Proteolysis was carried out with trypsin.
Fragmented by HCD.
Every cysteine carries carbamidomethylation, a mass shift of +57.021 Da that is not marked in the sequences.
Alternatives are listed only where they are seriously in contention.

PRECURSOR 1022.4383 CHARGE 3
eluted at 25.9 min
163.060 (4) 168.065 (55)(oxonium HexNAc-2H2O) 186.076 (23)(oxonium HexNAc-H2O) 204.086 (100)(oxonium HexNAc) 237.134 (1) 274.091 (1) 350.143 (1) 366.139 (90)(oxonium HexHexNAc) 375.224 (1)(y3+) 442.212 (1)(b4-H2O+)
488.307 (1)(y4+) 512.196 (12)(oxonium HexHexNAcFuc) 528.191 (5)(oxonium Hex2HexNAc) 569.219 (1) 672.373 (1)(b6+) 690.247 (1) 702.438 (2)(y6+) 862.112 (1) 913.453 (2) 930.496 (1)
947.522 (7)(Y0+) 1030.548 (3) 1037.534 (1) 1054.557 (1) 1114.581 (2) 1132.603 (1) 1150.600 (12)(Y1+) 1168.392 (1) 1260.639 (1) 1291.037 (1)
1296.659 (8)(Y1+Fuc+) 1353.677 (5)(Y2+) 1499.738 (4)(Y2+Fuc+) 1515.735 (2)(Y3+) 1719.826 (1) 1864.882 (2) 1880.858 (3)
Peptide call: NMTLLVEK carrying about 2118 Da of N-glycan of unsettled composition, probability 90%